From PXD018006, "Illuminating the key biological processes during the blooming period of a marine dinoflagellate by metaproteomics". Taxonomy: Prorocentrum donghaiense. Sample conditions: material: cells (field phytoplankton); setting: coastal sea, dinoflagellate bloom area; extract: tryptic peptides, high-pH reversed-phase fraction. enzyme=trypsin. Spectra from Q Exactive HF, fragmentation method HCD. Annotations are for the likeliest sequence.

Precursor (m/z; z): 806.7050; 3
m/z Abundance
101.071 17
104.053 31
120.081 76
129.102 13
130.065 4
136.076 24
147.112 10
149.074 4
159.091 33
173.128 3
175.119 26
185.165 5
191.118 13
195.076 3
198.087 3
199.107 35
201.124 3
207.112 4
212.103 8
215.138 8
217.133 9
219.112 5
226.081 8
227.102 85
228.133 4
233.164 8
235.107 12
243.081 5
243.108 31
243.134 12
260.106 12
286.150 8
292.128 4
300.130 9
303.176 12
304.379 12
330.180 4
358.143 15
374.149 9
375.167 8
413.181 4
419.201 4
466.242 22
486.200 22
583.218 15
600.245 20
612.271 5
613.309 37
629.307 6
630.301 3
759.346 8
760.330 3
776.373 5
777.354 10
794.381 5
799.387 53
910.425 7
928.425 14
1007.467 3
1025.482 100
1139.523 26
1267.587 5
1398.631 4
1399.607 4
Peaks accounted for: 175.119: y1 +R; 303.176: y2 +Q; 466.242: y3 +Y; 613.309: y4 +F; 799.387: y5 +W; 928.425: y6 +E; 1025.482: y7 +P; 1139.523: y8 +N; 1267.587: y9 +Q; 1398.631: y10 +M; 235.107: b2 +FS; 794.381: b7; 286.150: y2-NH3; 910.425: y6-H2O; 1007.467: y7-H2O; 330.180: b3-H2O; 629.307: b6-H2O; 776.373: b7-H2O; 777.354: b7-NH3; 207.112: a2; 173.128: internal SI-CO; 199.107: internal PE-CO; 201.124: internal SI; 212.103: internal NP; 227.102: internal PE; 228.133: internal IN; 243.108: internal NQ; 260.106: internal MQ; 292.128: internal YQ; 300.130: internal NQG; 358.143: internal PEM; 374.149: internal MQN; 413.181: internal PEW; 486.200: internal PEMQ; 600.245: internal PEMQN; 101.071: immonium Q; 104.053: immonium M; 120.081: immonium F; 136.076: immonium Y; 159.091: immonium W
Peptide call: FSINQGFPEMQNPEWFYQR (99%)
Chemical formula: C112H152N28O31S
Mass error: +1.4 ppm
Bond coverage: 12 of 18
Measured neutral mass: 2417.093 Da